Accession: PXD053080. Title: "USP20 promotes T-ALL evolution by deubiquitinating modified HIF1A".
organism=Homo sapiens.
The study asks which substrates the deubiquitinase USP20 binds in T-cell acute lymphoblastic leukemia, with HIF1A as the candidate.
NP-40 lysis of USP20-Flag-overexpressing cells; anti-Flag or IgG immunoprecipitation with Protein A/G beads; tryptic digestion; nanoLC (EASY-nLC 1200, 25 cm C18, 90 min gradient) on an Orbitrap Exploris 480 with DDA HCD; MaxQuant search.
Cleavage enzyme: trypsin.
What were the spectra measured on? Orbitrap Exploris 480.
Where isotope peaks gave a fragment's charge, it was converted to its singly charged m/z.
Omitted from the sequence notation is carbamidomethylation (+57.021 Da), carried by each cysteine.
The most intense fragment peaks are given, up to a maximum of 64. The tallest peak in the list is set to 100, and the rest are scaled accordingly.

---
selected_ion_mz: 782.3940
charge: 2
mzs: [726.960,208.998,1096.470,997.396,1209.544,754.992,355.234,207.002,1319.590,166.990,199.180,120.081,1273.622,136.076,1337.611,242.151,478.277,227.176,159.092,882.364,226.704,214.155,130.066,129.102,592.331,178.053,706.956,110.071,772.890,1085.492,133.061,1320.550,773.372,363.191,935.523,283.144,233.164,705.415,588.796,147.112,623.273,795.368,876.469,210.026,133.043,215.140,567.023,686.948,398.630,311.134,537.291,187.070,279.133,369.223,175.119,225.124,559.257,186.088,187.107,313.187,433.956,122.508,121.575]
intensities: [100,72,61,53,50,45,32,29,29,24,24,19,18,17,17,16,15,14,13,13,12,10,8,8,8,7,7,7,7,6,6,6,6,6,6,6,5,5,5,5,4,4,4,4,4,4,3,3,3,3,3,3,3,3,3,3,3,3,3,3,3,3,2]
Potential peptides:
1) ILQIVDVCMESEK, probability 99%
Calculated mass: 1562.7684 Da; Matched intensity: 37%; Backbone bonds with an ion: 8 of 12; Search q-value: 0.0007; Observed mass: 1562.773 Da; Order taken from the database: V7-C8, M9-E10, S11-E12
Fragment annotation: {"y1-H2O": 129.102, "imm C(cam)": 133.043, "y1": 147.112, "a2": 199.180, "b2": 227.176, "b3": 355.234, "y3": 363.191, "y5": 623.273, "precursor-H2O 2+": 773.372, "y7": 882.364, "y8": 997.396, "y9": 1096.470, "y10": 1209.544, "y11-H2O": 1319.590, "y11": 1337.611}